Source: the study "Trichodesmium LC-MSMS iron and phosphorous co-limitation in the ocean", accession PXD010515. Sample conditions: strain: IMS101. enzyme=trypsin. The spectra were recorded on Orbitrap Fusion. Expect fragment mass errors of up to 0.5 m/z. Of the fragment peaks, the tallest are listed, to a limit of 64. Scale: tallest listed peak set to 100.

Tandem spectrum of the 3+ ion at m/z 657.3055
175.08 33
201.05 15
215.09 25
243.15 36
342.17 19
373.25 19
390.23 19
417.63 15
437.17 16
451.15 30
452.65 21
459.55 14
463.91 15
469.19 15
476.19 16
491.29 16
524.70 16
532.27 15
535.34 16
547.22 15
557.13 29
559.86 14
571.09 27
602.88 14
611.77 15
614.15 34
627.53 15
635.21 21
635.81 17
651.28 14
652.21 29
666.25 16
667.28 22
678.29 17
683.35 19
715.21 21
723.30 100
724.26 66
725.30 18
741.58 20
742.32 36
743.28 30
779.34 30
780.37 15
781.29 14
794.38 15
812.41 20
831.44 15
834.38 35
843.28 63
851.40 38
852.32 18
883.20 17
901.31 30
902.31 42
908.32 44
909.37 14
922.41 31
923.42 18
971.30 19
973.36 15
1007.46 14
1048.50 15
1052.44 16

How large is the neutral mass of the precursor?
1968.895 Da, found by subtracting 1.00728 from the m/z and multiplying the difference by 3.

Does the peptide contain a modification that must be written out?
Yes; oxidation on M9.

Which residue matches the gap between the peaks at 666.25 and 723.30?
The interval measures 57.05 and matches glycine (G), residue mass 57.02.

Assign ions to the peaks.
m/z 175.08: y_1
m/z 390.23: y_3
m/z 451.15: b_8^2
m/z 524.70: b_9^2
m/z 535.34: y_9^2
m/z 614.15: y_11^2 or b_5
m/z 651.28: precursor-H2O^3
m/z 666.25: y_5
m/z 723.30: y_6
m/z 834.38: b_15^2
m/z 851.40: y_7
m/z 852.32: y_7 iso1
m/z 901.31: b_8
m/z 922.41: y_8
m/z 923.42: y_8 iso1
m/z 1048.50: b_9
m/z 1052.44: y_9-NH3

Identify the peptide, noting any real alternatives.
1. ETNRLESAM[Oxidation]AQGFESQR (secure)

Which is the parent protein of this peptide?
Uncharacterized protein (Tery_4248, Q10WX6), residues 109 to 125.

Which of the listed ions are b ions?
b8, b9 and b15.